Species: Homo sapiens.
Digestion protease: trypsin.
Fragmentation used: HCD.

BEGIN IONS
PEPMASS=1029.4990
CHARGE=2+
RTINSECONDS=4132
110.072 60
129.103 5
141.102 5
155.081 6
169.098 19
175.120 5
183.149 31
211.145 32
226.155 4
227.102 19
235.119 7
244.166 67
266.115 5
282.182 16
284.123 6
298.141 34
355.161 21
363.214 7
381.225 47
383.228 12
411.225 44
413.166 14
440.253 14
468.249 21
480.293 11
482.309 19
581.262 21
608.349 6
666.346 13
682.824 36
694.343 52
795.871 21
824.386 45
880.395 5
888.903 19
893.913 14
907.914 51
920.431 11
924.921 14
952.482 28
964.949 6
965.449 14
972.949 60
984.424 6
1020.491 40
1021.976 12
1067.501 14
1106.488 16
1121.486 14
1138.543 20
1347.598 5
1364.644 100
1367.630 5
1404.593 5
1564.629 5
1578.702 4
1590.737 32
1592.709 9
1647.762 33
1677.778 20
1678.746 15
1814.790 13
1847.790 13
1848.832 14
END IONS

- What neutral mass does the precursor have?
  In daltons, 2056.983, from (m/z − 1.00728) × 2.

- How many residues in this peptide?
  19 residues in total.

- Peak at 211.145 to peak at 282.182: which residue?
  That is a gap of 71.037, so it matches alanine (A) (residue mass 71.037).

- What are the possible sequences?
  * LPAEGPEPEADSQEQVHPK (0.99)

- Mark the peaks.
  244.166 [y2], 381.225 [y3], 480.293 [y4], 608.349 [y5], 952.482 [y8], 1067.501 [y9], 1138.543 [y10], 1364.644 [y12], 682.824 [y12^2], 1590.737 [y14], 795.871 [y14^2], 1647.762 [y15], 824.386 [y15^2], 888.903 [y16^2], 972.949 [y18^2], 211.145 [b2], 282.182 [b3], 411.225 [b4], 468.249 [b5], 694.343 [b7], 920.431 [b9], 1106.488 [b11], 1578.702 [b15], 1677.778 [b16], 1814.790 [b17], 907.914 [b17^2], 129.103 [y1-18], 226.155 [y2-18], 363.214 [y3-18], 1347.598 [y12-17], 880.395 [y16-17^2], 183.149 [a2], 383.228 [a4], 440.253 [a5], 666.346 [a7], 1020.491 [p-18^2], 141.102 [int. PA-28], 155.081 [int. GP], 169.098 [int. PA], 227.102 [int. PE], 235.119 [int. HP], 266.115 [int. EGP-18], 284.123 [int. EGP], 298.141 [int. PAE], 355.161 [int. PAEG], 413.166 [int. EGPE], 110.072 [Imm-H]